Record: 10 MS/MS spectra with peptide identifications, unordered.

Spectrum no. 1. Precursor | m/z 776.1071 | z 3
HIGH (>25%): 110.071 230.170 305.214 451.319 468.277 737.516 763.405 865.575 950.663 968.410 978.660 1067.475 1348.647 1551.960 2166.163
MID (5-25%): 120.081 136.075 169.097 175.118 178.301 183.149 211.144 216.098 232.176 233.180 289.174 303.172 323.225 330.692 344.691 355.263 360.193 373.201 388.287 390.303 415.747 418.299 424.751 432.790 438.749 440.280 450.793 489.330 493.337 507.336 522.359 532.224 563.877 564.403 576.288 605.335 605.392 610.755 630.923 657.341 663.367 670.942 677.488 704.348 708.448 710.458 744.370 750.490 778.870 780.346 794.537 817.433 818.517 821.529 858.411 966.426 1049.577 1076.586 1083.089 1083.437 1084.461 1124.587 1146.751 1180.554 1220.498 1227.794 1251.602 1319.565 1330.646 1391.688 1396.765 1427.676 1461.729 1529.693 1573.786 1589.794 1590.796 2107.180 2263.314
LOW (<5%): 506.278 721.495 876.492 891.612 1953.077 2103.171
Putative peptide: [+304.2071]-K[+304.2071]QIPAITC[+45.9877]IQSQWR (confidence 90%)
Source protein: Ras GTPase-activating-like protein IQGAP1 (Iqgap1, Q9JKF1)
Fragment annotation:
m/z 1348.647: y11
m/z 865.575: b2
m/z 978.660: b3
m/z 950.663: a3
m/z 305.214: whole tag
m/z 737.516: b1
m/z 1067.475: y8
m/z 175.118: y1
m/z 1180.554: y9
m/z 1146.751: b5
m/z 966.426: y7
m/z 1251.602: y10
m/z 576.288: y4
m/z 1461.729: y12
m/z 1330.646: y11-H2O
m/z 704.348: y5
m/z 1076.586: b13^2+
m/z 817.433: y6
m/z 532.224: int. PAITC[+45.9877]
m/z 1589.794: y13

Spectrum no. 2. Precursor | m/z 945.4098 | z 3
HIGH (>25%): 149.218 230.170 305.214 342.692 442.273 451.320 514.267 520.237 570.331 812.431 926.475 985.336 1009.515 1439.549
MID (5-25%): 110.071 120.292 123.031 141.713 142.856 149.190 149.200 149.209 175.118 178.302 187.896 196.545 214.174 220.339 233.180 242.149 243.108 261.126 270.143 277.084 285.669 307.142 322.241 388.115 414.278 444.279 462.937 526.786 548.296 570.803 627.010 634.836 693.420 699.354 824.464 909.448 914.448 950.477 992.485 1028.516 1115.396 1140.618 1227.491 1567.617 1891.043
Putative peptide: [+304.2071]-HQNQNTIQEM[+15.9949]LQNC[+45.9877]SDC[+45.9877]LM[+15.9949]R (confidence 90%)
Source protein: Desmoplakin (Dsp, E9Q557)
Fragment annotation:
m/z 1009.515: b6-H2O
m/z 926.475: b5
m/z 812.431: b4
m/z 442.273: b1
m/z 305.214: whole tag
m/z 985.336: y8-CH4SO
m/z 514.267: b6^2+
m/z 520.237: y4-CH4SO
m/z 342.692: b3^2+
m/z 570.331: b2
m/z 285.669: b2^2+
m/z 909.448: b5-NH3
m/z 634.836: b8^2+
m/z 570.803: b7^2+
m/z 950.477: b13^2+
m/z 175.118: y1
m/z 1140.618: b7
m/z 699.354: b9^2+
m/z 243.108: int. QN
m/z 242.149: int. IQ
m/z 414.278: a1
m/z 277.084: int. EM[+15.9949]
m/z 261.126: int. M[+15.9949]L
m/z 110.071: immonium H

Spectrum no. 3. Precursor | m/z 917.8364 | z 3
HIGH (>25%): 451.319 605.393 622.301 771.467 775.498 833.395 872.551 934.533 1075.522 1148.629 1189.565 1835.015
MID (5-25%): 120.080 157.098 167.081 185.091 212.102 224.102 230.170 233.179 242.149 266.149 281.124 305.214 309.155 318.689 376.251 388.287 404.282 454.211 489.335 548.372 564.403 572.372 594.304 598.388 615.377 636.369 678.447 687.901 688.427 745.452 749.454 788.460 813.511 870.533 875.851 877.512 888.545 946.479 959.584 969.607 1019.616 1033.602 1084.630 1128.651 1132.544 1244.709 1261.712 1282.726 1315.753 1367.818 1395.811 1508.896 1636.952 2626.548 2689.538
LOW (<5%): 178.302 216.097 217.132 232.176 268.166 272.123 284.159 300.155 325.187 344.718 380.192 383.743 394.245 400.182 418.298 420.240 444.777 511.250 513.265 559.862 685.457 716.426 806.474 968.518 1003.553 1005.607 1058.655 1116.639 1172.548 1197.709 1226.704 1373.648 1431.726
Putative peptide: [+304.2071]-C[+45.9877]PAPNLEGGPSVFIFPPNIK[+304.2071] (confidence 90%)
Fragment annotation:
m/z 872.551: y5
m/z 622.301: b3
m/z 451.319: y1
m/z 775.498: y4
m/z 1075.522: b7
m/z 833.395: b5
m/z 1189.565: b9
m/z 946.479: b6
m/z 454.211: b1
m/z 305.214: whole tag
m/z 1019.616: y6
m/z 1132.544: b8
m/z 678.447: y3
m/z 212.102: int. GGP
m/z 564.403: y2
m/z 120.080: immonium F
m/z 266.149: int. PAP
m/z 594.304: a3
m/z 309.155: int. PPN
m/z 325.187: int. PNL
m/z 284.159: int. PSV
m/z 300.155: int. LEG
m/z 380.192: int. PAPN
m/z 1172.548: b9-NH3
m/z 511.250: int. PNLEG
m/z 1373.648: b11

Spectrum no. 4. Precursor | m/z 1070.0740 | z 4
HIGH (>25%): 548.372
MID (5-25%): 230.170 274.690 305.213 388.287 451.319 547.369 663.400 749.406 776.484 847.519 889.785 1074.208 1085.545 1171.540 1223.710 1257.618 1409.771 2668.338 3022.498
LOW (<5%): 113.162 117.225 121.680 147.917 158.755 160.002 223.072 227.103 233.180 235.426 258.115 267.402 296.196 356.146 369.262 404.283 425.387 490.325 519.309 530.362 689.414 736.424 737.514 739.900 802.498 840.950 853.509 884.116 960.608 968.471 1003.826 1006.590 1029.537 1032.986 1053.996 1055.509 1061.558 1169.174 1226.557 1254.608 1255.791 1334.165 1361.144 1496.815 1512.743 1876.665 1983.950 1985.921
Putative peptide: [+304.2071]-K[+304.2071]LEEDADSPSC[+45.9877]FEEK[+304.2071]PEEPVVLALDPK[+304.2071] (confidence 90%)
Source protein: Activity-dependent neuroprotector homeobox protein (Adnp, Q9Z103)
Fragment annotation:
m/z 548.372: y2
m/z 1409.771: b7
m/z 451.319: y1
m/z 1223.710: b5
m/z 305.213: whole tag
m/z 663.400: y3
m/z 847.519: y5
m/z 776.484: y4
m/z 274.690: y2^2+
m/z 3022.498: b18
m/z 889.785: b15^3+
m/z 490.325: b3^2+
m/z 227.103: int. PE
m/z 739.900: b8-H2O^2+
m/z 960.608: y6
m/z 296.196: int. PVV
m/z 1496.815: b8
m/z 840.950: b10^2+
m/z 737.514: b1
m/z 369.262: b1^2+
m/z 356.146: int. PEE
m/z 1334.165: b15^2+
m/z 530.362: y2-H2O
m/z 1255.791: y9

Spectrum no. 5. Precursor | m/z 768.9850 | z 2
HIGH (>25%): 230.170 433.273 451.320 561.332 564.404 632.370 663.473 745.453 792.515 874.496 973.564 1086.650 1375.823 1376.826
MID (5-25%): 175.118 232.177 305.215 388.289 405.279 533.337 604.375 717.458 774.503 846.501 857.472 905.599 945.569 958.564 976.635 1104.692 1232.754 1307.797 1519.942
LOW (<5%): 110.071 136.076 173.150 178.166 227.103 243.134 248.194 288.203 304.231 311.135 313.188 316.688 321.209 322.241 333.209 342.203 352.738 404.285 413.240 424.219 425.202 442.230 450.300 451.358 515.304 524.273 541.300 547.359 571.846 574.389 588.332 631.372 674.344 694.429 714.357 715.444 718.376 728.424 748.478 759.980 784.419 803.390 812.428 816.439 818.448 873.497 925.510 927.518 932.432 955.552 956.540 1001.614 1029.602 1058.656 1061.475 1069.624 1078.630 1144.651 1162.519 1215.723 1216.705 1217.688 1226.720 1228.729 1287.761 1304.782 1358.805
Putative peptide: [TMTpro]-QQALEVIK[TMTpro] (confidence 99%)
Modified residues: a TMTpro tag on the N-terminus and a TMTpro tag on K8
Matched intensity: 74%
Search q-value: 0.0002
Source protein: Ribosome maturation protein SBDS (Sbds, P70122)
Fragment annotation:
m/z 874.496: b5
m/z 451.320: y1
m/z 973.564: b6
m/z 433.273: b1
m/z 632.370: b3
m/z 564.404: y2
m/z 561.332: b2
m/z 745.453: b4
m/z 1086.650: b7
m/z 663.473: y3
m/z 792.515: y4
m/z 305.215: whole tag
m/z 905.599: y5
m/z 1104.692: y7
m/z 976.635: y6
m/z 405.279: a1
m/z 604.375: a3
m/z 533.337: a2
m/z 846.501: a5
m/z 717.458: a4
m/z 945.569: a6
m/z 857.472: b5-NH3
m/z 774.503: y4-H2O
m/z 956.540: b6-NH3
m/z 442.230: int. QALE
m/z 759.980: parent-H2O^2+
m/z 1058.656: a7
m/z 1069.624: b7-NH3
m/z 413.240: int. ALEV
m/z 243.134: int. LE
m/z 342.203: int. LEV
m/z 728.424: b4-NH3
m/z 313.188: int. QAL
m/z 955.552: b6-H2O

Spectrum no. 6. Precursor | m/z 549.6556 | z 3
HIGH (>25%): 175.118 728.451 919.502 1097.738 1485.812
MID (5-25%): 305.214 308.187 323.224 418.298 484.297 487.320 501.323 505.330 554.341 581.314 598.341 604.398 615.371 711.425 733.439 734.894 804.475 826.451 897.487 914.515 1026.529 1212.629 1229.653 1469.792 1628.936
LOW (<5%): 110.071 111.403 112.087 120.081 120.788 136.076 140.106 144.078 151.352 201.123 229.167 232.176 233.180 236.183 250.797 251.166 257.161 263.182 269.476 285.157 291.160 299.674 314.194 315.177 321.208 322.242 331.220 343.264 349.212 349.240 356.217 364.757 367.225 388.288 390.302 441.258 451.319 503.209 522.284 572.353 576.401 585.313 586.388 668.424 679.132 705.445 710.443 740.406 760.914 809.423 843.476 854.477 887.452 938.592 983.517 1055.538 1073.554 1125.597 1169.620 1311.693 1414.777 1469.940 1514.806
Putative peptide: [TMTpro]-LSVEADINGLRR (confidence 99%)
Modified residues: a TMTpro tag on the N-terminus
Matched intensity: 67%
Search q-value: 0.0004
Fragment annotation:
m/z 728.451: y6
m/z 919.502: b6
m/z 175.118: y1
m/z 604.398: b3
m/z 505.330: b2
m/z 733.439: b4
m/z 914.515: y8
m/z 598.341: y5-NH3
m/z 418.298: b1
m/z 1212.629: y11-NH3
m/z 1026.529: y9-NH3
m/z 711.425: y6-NH3
m/z 1229.653: y11
m/z 897.487: y8-NH3
m/z 305.214: whole tag
m/z 826.451: y7-NH3
m/z 484.297: y4-NH3
m/z 487.320: b2-H2O
m/z 615.371: y5
m/z 308.187: y5^2+
m/z 501.323: y4
m/z 804.475: b5
m/z 356.217: y6-NH3^2+
m/z 586.388: b3-H2O
m/z 112.087: immonium R-NH3
m/z 576.401: a3
m/z 390.302: a1
m/z 441.258: int. NGLR
m/z 522.284: y9^2+
m/z 1125.597: y10-NH3
m/z 251.166: y4^2+
m/z 285.157: int. ING
m/z 299.674: y5-NH3^2+
m/z 705.445: a4
m/z 314.194: y2-NH3
m/z 843.476: y7
m/z 331.220: y2

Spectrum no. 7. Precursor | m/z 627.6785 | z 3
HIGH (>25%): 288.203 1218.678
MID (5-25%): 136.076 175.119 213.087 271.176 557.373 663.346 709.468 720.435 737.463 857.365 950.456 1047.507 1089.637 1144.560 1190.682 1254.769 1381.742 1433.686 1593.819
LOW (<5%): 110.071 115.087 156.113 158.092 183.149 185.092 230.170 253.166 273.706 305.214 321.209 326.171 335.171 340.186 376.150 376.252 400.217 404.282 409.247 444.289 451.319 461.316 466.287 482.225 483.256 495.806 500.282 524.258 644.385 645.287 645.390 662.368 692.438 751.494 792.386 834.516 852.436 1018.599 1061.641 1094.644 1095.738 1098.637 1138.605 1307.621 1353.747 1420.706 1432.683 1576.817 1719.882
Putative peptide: [TMTpro]-RLYPPSAEYPDLR (confidence 99%)
Modified residues: a TMTpro tag on the N-terminus
Matched intensity: 81%
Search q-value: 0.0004
Source protein: Creatine kinase U-type, mitochondrial (Ckmt1, P30275)
Fragment annotation:
m/z 288.203: y2
m/z 1218.678: b8
m/z 1593.819: b11
m/z 175.119: y1
m/z 1144.560: y10
m/z 136.076: immonium Y
m/z 720.435: b3-NH3
m/z 1381.742: b9
m/z 1190.682: a8
m/z 1047.507: y9
m/z 737.463: b3
m/z 557.373: b2-NH3
m/z 709.468: a3
m/z 663.346: y5
m/z 213.087: int. PD
m/z 1089.637: b7
m/z 271.176: y2-NH3
m/z 950.456: y8
m/z 1353.747: a9
m/z 1018.599: b6
m/z 1061.641: a7
m/z 834.516: b4
m/z 483.256: y4-NH3
m/z 500.282: y4
m/z 158.092: y1-NH3
m/z 1307.621: y11
m/z 482.225: int. PPSAE
m/z 376.150: int. YPD
m/z 305.214: whole tag
m/z 1420.706: y12
m/z 645.287: int. PPSAEY
m/z 466.287: b5^2+
m/z 792.386: y6
m/z 524.258: y9^2+
m/z 185.092: int. PS
m/z 409.247: b4-NH3^2+
m/z 461.316: b1
m/z 326.171: int. PDL

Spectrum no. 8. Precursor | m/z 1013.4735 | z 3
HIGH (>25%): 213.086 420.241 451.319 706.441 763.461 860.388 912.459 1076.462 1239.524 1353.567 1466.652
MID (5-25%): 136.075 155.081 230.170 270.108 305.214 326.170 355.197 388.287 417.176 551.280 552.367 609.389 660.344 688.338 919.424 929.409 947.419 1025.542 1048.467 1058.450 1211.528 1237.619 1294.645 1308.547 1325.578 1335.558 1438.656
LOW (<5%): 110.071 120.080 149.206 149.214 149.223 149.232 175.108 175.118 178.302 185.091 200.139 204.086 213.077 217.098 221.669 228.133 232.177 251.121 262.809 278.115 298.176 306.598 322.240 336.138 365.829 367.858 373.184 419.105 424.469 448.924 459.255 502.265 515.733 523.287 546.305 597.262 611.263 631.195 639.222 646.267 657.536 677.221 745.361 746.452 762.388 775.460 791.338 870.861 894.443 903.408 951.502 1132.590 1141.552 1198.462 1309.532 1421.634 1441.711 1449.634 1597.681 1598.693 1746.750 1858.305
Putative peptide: [+304.2071]-DMHGDSEYNIMFGPDIC[+45.9877]GPGTK[+304.2071] (confidence 90%)
Source protein: Calreticulin (Calr, P14211)
Fragment annotation:
m/z 1353.567: b9
m/z 1076.462: b7
m/z 706.441: y4
m/z 763.461: y5
m/z 860.388: b5
m/z 420.241: b1
m/z 1239.524: b8
m/z 451.319: y1
m/z 912.459: y6
m/z 1466.652: b10
m/z 213.086: int. PD
m/z 688.338: b3
m/z 270.108: int. GPD
m/z 1058.450: b7-H2O
m/z 1335.558: b9-H2O
m/z 947.419: b6
m/z 551.280: b2
m/z 552.367: y2
m/z 305.214: whole tag
m/z 929.409: b6-H2O
m/z 1325.578: a9
m/z 1211.528: a8
m/z 609.389: y3
m/z 660.344: a3
m/z 1048.467: a7
m/z 1294.645: y10
m/z 326.170: int. PDI
m/z 417.176: int. FGPD
m/z 155.081: int. GP
m/z 1237.619: y9
m/z 136.075: immonium Y
m/z 1438.656: a10
m/z 919.424: a6
m/z 1025.542: y7
m/z 373.184: b4^2+
m/z 110.071: immonium H
m/z 611.263: b8-H2O^2+
m/z 278.115: int. YN
m/z 1598.693: b11 iso1
m/z 1441.711: y11
m/z 1597.681: b11
m/z 523.287: a2
m/z 745.361: b4
m/z 894.443: y6-H2O
m/z 228.133: int. NI
m/z 1449.634: b10-NH3
m/z 120.080: immonium F
m/z 336.138: int. MFG
m/z 200.139: int. NI-CO
m/z 185.091: int. PD-CO

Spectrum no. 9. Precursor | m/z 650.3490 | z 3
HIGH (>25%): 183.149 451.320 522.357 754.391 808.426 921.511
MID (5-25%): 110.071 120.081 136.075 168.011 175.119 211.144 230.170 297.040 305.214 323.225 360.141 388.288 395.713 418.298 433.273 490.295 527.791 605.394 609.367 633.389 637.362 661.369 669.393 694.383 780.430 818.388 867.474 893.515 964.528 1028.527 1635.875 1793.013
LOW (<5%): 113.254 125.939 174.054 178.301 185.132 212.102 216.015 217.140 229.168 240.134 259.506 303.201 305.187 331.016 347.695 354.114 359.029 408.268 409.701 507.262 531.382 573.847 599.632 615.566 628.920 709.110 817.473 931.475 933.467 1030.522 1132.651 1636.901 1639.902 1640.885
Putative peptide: [+304.2071]-QGFGNLPIC[+45.9877]M[+15.9949]AK[+304.2071] (confidence 90%)
Fragment annotation:
m/z 808.426: b5
m/z 921.511: b6
m/z 451.320: y1
m/z 522.357: y2
m/z 754.391: y4-CH4SO
m/z 183.149: int. LP-CO
m/z 818.388: y4
m/z 490.295: b2
m/z 1028.527: y6
m/z 211.144: int. LP
m/z 637.362: b3
m/z 694.383: b4
m/z 433.273: b1
m/z 120.081: immonium F
m/z 893.515: a6
m/z 305.214: whole tag
m/z 964.528: y6-CH4SO
m/z 669.393: y3
m/z 867.474: y5-CH4SO
m/z 780.430: a5
m/z 605.394: y3-CH4SO
m/z 609.367: a3
m/z 297.040: int. C[+45.9877]M[+15.9949]
m/z 360.141: int. PIC[+45.9877]
m/z 931.475: y5
m/z 409.701: y4^2+

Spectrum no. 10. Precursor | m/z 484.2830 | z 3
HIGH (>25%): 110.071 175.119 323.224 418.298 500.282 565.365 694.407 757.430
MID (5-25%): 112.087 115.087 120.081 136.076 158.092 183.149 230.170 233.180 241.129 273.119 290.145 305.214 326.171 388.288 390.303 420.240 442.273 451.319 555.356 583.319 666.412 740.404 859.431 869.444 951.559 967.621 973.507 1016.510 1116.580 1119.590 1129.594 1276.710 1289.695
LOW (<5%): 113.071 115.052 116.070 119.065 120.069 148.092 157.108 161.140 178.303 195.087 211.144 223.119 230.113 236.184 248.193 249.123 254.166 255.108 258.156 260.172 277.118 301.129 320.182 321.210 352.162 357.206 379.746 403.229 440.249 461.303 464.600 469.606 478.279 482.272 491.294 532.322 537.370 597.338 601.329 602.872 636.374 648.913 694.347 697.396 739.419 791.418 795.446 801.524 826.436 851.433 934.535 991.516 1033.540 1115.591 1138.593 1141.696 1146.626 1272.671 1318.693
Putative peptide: [TMTpro]-LFETRPLDR (confidence 99%)
Modified residues: a TMTpro tag on the N-terminus
Matched intensity: 62%
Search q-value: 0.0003
Source protein: Xin actin-binding repeat-containing protein 1 (Xirp1, O70373)
Fragment annotation:
m/z 175.119: y1
m/z 757.430: y6
m/z 500.282: y4
m/z 418.298: b1
m/z 694.407: b3
m/z 565.365: b2
m/z 1016.510: y8-NH3
m/z 120.081: immonium F
m/z 305.214: whole tag
m/z 1276.710: b8
m/z 740.404: y6-NH3
m/z 869.444: y7-NH3
m/z 112.087: immonium R-NH3
m/z 390.303: a1
m/z 158.092: y1-NH3
m/z 666.412: a3
m/z 326.171: int. PLD
m/z 273.119: y2-NH3
m/z 290.145: y2
m/z 951.559: b5
m/z 183.149: int. PL-CO
m/z 1033.540: y8
m/z 537.370: a2
m/z 320.182: y5-NH3^2+
m/z 403.229: y3
m/z 258.156: int. TR
m/z 277.118: int. FE
m/z 482.272: y4-H2O
m/z 211.144: int. PL
m/z 157.108: y1-H2O
m/z 478.279: parent-H2O^3+
m/z 739.419: y6-H2O
m/z 249.123: int. FE-CO
m/z 934.535: b5-NH3

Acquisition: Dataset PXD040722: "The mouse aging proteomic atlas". Sampled organism(s): Mus musculus. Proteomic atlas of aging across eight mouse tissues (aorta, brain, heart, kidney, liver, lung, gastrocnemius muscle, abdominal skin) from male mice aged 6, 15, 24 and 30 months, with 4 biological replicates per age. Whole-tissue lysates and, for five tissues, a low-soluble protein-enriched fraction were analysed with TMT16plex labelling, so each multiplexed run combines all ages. Digestion was done with trypsin. MS instrument: Orbitrap Fusion Lumos.